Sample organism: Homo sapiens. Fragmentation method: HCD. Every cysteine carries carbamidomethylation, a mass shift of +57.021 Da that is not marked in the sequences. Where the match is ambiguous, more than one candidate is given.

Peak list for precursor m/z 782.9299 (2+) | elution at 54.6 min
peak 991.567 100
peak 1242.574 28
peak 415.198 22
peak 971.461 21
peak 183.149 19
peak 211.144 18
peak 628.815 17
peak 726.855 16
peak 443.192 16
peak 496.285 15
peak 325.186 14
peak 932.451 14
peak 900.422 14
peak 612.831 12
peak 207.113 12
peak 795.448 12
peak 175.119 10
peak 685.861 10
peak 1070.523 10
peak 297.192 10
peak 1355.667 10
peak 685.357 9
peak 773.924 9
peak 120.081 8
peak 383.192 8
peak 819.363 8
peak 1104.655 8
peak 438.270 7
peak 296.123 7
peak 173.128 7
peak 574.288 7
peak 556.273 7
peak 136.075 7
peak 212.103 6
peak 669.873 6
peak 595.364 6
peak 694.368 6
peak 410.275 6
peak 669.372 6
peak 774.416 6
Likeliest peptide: EPSFLPVAELHGLR
Estimated probability: 0.90
Mods: none; Formula: C72H113N19O20; Calculated monoisotopic mass: 1563.8409 Da; Error: +2.8 ppm; Bond coverage: 6 of 13; Protein: Genetic suppressor element 1 (GSE1, Q14687); Residues: 405-418
Ion assignments:
peak 991.567 100 y9
peak 1242.574 28 none
peak 415.198 22 none
peak 971.461 21 none
peak 183.149 19 int LP-CO
peak 211.144 18 int LP
peak 628.815 17 none
peak 726.855 16 none
peak 443.192 16 b4-H2O
peak 496.285 15 y9(2+)
peak 325.186 14 none
peak 932.451 14 none
peak 900.422 14 none
peak 612.831 12 none
peak 207.113 12 none
peak 795.448 12 y7
peak 175.119 10 y1
peak 685.861 10 none
peak 1070.523 10 none
peak 297.192 10 none
peak 1355.667 10 none
peak 685.357 9 none
peak 773.924 9 prec-H2O(2+)
peak 120.081 8 imm F
peak 383.192 8 none
peak 819.363 8 none
peak 1104.655 8 y10
peak 438.270 7 none
peak 296.123 7 b3-H2O
peak 173.128 7 none
peak 574.288 7 b5
peak 556.273 7 b5-H2O
peak 136.075 7 none
peak 212.103 6 none
peak 669.873 6 y12(2+)
peak 595.364 6 y5
peak 694.368 6 none
peak 410.275 6 none
peak 669.372 6 none
peak 774.416 6 prec-NH3(2+)